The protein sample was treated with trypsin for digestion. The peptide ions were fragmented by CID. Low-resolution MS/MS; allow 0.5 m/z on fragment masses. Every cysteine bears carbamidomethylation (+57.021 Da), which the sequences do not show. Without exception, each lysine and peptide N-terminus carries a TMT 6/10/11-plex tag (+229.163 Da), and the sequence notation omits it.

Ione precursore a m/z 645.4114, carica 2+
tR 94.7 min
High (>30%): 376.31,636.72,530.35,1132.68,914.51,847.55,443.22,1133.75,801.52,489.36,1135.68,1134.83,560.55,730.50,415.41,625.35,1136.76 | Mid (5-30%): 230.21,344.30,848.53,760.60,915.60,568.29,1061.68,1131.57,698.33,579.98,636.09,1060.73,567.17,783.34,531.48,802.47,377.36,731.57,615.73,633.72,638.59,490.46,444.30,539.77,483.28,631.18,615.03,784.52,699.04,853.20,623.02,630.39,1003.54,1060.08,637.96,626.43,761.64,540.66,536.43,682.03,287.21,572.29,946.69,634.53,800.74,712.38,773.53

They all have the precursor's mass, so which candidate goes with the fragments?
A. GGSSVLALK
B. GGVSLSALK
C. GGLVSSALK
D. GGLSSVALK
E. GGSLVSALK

The peptide is GGVSLSALK (B). Matched b and y ion counts: 10 for A, 14 for B, 10 for C, 11 for D and 10 for E.

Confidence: almost certain, 99%
Fragment assignments: 287.21 is b1; 344.30 is b2; 376.31 is y1; 377.36 is y1 13C; 415.41 is a3; 443.22 is b3; 444.30 is b3 13C; 489.36 is y2; 490.46 is y2 13C; 530.35 is b4; 531.48 is b4 13C; 560.55 is y3; 630.39 is y4-NH3; 636.72 is precursor-H2O^2; 712.38 is b6-H2O; 730.50 is b6; 731.57 is b6 13C; 760.60 is y5; 761.64 is y5 13C; 773.53 is a7; 801.52 is b7; 802.47 is b7 13C; 847.55 is y6; 848.53 is y6 13C; 914.51 is b8; 915.60 is b8 13C; 946.69 is y7; 1003.54 is y8